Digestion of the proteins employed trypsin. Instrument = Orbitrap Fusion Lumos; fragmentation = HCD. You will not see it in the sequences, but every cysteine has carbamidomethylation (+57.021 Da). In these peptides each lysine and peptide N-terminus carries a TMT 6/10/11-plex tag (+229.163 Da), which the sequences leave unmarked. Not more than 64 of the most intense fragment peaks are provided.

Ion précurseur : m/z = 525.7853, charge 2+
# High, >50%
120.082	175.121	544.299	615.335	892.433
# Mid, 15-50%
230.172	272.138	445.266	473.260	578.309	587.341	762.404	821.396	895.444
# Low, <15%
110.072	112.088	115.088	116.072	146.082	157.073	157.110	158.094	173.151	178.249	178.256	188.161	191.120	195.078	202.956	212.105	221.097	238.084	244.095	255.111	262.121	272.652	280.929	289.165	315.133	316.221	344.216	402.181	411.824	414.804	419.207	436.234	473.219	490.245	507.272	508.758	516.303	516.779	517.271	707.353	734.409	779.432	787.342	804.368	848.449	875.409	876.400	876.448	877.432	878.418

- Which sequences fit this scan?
  1) NEAAFNR, probability 0.99

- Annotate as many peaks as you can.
  615.335  b4
544.299  b3
175.121  y1
120.082  imm(F)
473.260  b2
230.172  intact tag
578.309  y5
762.404  b5
272.138  y2-NH3
587.341  a4
445.266  a2
344.216  b1
517.271  precursor-NH3²⁺
158.094  y1-NH3
734.409  a5
707.353  y6
876.448  b6
507.272  y4
516.303  a3
419.207  y3-NH3
112.088  imm(R-NH3)
516.779  precursor-H2O²⁺
316.221  a1
289.165  y2
436.234  y3
262.121  internal FN
490.245  y4-NH3
157.110  y1-H2O
848.449  a6

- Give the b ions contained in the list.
  b1, b2, b3, b4, b5 and b6.

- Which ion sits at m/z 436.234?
  The ion y3 accounts for m/z 436.234: the last 3 residues (FNR), charge 1+.

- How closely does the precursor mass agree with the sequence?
  The error is +9.8 ppm, given a calculated m/z of 525.7801.